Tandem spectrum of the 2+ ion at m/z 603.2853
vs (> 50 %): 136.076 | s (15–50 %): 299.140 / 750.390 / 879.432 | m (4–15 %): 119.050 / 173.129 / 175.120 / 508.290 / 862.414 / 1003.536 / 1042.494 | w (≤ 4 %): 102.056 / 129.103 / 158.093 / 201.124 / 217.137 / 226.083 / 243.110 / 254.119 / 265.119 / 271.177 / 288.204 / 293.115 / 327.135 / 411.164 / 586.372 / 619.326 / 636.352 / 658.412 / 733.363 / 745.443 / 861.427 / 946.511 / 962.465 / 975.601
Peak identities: imm Y = 136.08, y7 = 879.43, a2 = 299.14, y6 = 750.39, y1 = 175.12, y8 = 1042.49, y4 = 508.29, y7-NH3 = 862.41, y5 = 636.35, b2 = 327.14, y5-NH3 = 619.33, y2 = 288.20, y7-H2O = 861.43, y2-NH3 = 271.18, y6-NH3 = 733.36, internal YE-CO = 265.12, y1-NH3 = 158.09, internal YE = 293.12, imm E = 102.06, internal NQ = 243.11
Putative peptide: YYENQGYIR
Est. probability: 0.99
Competing matches: nothing close
Mods: none; Elemental formula: C55H76N14O17; Calculated mass: 1204.5513 Da; Mass error: +3.9 ppm; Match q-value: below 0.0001; Neutral mass: 1204.556 Da; Order taken from the database: G6-Y7

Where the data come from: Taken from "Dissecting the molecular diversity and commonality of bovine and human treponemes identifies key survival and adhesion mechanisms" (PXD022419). Sample conditions: material: cell pellet. Digestion was done with trypsin. The spectra were recorded on Q Exactive.